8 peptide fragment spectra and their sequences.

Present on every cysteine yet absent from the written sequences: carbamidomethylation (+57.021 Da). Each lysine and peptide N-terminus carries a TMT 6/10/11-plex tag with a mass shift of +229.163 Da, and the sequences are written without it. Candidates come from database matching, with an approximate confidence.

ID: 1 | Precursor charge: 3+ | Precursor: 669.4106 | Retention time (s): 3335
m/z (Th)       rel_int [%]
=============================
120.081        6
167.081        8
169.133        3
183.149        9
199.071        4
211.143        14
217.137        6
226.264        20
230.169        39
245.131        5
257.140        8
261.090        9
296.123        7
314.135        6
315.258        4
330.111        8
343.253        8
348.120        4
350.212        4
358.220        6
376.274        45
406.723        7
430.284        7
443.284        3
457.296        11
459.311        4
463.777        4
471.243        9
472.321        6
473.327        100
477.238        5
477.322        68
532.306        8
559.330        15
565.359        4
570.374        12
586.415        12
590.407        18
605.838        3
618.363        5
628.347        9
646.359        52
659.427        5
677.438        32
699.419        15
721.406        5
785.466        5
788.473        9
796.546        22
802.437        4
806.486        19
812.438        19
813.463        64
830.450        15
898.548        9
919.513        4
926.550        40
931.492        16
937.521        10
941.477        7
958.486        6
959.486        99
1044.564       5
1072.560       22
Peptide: QVLENIHFPLIPK
Assignment confidence: very strong
Chemical formula: C90[13C]8H158N20[15N]2O22 | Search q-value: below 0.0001
Peak labels:
y2 473.327
b5 813.463
y1 376.274
b6 926.550
whole tag 230.169
y5 796.546
b4 699.419
y3 586.415
b3 570.374
b2 457.296
a6 898.548
b7++ 532.306
imm F 120.081
a5 785.466
b8++ 605.838

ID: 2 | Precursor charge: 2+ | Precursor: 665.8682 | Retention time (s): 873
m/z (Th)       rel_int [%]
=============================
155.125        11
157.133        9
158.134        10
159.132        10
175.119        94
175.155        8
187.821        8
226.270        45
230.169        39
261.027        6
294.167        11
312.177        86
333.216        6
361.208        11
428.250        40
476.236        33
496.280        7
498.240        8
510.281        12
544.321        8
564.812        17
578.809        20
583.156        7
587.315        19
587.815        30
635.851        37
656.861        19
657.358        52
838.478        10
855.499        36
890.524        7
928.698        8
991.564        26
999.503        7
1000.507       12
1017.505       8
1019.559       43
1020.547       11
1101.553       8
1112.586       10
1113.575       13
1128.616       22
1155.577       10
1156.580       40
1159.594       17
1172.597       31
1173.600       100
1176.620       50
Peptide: MDKGEHR
Assignment confidence: very strong
Chemical formula: C50[13C]8H97N15[15N]2O16S | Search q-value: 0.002
Peak labels:
y1 175.119
y2 312.177
p-NH3++ 657.358
b5 1019.559
y5++ 428.250
whole tag 230.169
y5 855.499
b2 476.236
a5 991.564
b6++ 578.809
p-H2O++ 656.861
b5++ 510.281
y2-H2O 294.167
b1 361.208
y5-NH3 838.478
y4 498.240
b4 890.524
a1 333.216

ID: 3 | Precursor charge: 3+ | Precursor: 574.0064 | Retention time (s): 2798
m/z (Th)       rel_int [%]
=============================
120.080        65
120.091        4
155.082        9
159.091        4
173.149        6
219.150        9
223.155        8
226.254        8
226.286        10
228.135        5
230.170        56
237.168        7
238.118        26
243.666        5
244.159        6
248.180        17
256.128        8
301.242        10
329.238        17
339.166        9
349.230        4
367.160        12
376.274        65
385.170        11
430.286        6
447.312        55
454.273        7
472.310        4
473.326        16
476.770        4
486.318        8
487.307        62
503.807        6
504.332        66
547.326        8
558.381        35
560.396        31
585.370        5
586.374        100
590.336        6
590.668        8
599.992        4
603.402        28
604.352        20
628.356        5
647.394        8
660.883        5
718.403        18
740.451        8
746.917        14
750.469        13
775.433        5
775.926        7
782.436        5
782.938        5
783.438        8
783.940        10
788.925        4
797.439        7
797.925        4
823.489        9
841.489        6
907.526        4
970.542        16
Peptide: VTGVPGTEFVQK
Assignment confidence: very strong
Chemical formula: C73[13C]8H132N16[15N]2O22 | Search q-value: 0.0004
Peak labels:
b4 586.374
y2 504.332
imm F 120.080
y1 376.274
b3 487.307
whole tag 230.170
a4 558.381
y3 603.402
PGT-H2O internal 238.118
b1 329.238
b8 970.542
y4 750.469
PGTE internal 385.170
a1 301.242
PG internal 155.082
b7-H2O 823.489
b6 740.451
PGT internal 256.128
y2-NH3++ 244.159
b7 841.489
b2 430.286
VQ internal 228.135

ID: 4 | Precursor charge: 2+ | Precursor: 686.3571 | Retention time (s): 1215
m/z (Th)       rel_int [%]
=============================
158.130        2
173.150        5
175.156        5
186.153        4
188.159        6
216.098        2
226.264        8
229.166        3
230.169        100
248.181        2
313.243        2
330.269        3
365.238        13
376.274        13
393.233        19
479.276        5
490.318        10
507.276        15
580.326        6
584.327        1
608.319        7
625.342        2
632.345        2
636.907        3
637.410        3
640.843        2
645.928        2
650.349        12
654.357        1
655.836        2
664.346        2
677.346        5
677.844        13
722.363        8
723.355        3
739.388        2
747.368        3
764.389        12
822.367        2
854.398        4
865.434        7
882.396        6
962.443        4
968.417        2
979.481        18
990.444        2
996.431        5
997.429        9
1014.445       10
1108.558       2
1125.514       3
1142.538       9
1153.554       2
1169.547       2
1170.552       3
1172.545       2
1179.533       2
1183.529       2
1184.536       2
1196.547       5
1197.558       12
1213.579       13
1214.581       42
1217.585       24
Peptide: YNTNCNK
Assignment confidence: very strong
Chemical formula: C52[13C]8H96N14[15N]2O18S | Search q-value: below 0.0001
Peak labels:
whole tag 230.169
b1 393.233
y6 979.481
b2 507.276
p-NH3++ 677.844
y1 376.274
a1 365.238
y4 764.389
y3 650.349
y2 490.318
b4 722.363
y5 865.434
b3 608.319
b5 882.396
a3 580.326
a2 479.276
b6 996.431
p-H2O++ 677.346
a5 854.398
y6-NH3 962.443
y4-NH3 747.368

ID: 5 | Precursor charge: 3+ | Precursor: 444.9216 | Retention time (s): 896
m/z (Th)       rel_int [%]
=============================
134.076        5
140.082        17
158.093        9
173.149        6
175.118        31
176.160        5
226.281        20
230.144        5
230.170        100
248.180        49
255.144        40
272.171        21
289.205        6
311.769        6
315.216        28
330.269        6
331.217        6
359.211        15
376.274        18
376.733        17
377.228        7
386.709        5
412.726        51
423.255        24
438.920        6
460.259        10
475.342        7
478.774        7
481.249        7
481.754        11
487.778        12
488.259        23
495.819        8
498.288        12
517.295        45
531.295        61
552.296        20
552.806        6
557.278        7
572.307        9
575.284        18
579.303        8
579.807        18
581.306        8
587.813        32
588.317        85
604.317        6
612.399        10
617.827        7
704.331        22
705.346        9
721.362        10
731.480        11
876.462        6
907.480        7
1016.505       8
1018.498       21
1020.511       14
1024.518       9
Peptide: EESEKPR
Assignment confidence: very strong
Chemical formula: C51[13C]8H99N13[15N]2O19 | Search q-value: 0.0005
Peak labels:
whole tag 230.170
b5++ 531.295
y2-NH3 255.144
y1 175.118
y3++ 315.216
y5++ 423.255
b2 488.259
b4 704.331
y2 272.171
b3 575.284
b1 359.211
y6++ 487.778
a2 460.259
y3-NH3 612.399
y1-NH3 158.093
b3-H2O 557.278
y6-H2O++ 478.774
p-H2O+++ 438.920
a1 331.217

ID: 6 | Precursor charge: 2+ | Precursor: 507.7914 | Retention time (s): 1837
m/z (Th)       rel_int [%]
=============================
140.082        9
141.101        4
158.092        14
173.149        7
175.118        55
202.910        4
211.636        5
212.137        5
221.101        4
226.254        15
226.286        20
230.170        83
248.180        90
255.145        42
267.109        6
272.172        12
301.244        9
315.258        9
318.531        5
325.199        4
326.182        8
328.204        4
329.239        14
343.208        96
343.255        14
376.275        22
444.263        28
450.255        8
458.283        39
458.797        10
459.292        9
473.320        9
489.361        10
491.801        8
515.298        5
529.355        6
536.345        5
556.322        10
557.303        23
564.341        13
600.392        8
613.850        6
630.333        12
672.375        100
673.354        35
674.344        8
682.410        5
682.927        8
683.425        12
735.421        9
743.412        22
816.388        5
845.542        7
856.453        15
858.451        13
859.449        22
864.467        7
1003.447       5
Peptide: LDVDAPR
Assignment confidence: strong
Chemical formula: C41[13C]4H76N11[15N]O14 | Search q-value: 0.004
Peak labels:
b4 672.375
y3 343.208
whole tag 230.170
y1 175.118
y2-NH3 255.145
b2 458.283
y5 557.303
b5 743.412
y1-NH3 158.092
b1 343.255
y2 272.172
a1 315.258
y3-NH3 326.182
a3 529.355
y3-H2O 325.199

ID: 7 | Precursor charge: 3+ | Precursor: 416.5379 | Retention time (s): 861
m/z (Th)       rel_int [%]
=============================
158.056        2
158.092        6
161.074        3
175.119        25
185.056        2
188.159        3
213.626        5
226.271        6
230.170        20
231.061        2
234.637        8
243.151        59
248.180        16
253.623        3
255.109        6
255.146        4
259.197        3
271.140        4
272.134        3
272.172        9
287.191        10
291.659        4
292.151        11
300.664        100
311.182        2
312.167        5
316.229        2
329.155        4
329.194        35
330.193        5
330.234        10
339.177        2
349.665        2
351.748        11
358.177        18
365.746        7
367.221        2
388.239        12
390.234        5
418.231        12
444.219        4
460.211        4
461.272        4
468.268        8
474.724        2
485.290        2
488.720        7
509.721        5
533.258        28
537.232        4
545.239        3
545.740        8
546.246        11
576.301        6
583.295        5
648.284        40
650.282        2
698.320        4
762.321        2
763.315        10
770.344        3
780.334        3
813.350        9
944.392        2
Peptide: GMDDDRGPR
Assignment confidence: very strong
Chemical formula: C46[13C]4H83N16[15N]O18S | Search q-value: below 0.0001
Peak labels:
y5++ 300.664
y4++ 243.151
b4 648.284
y3 329.194
b3 533.258
y1 175.119
whole tag 230.170
y6++ 358.177
b2 418.231
y5-NH3++ 292.151
b1 287.191
b5 763.315
y2 272.172
y7-NH3 813.350
y4-NH3 468.268
y4-NH3++ 234.637
b7++ 488.720
y1-NH3 158.092
y5-NH3 583.295
a2 390.234
y3-NH3 312.167
y6-NH3 698.320
b6++ 460.211
y5-H2O++ 291.659
y2-NH3 255.146
DRG internal 329.155
DR internal 272.134
a1 259.197
y3-H2O 311.182
y6-NH3++ 349.665
DD internal 231.061
y8-NH3 944.392
y4 485.290

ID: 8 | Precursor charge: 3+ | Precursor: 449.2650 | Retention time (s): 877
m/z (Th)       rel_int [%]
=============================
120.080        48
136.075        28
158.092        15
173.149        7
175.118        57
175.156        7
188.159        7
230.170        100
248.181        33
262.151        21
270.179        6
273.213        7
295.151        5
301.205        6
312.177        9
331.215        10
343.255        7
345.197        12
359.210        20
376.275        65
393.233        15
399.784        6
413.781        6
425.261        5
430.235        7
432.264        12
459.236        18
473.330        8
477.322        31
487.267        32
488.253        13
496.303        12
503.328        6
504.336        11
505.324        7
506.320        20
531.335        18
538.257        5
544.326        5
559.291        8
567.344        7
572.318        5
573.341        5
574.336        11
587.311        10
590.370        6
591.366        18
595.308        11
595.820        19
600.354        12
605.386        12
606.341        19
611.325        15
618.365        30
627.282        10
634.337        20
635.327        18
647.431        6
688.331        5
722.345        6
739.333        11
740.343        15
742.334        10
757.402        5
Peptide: TTVSHNTK
Assignment confidence: very strong
Chemical formula: C52[13C]8H102N14[15N]2O18 | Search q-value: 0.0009
Peak labels:
whole tag 230.170
y1 376.275
y2 477.322
b4 618.365
y3 591.366
b3 531.335
b2 432.264
b4-H2O 600.354
y3-NH3 574.336
b1 331.215
a4 590.370

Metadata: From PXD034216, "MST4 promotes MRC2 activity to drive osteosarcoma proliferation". In terms of species, the sample is from Homo sapiens. Sample details: strain: SaOS-2; material: osteosarcoma cells; tmt mix: MST4 overexpression and empty vector control, three replicates each. Digest: trypsin. The mass spectrometer used was Orbitrap Fusion, with HCD as the fragmentation method.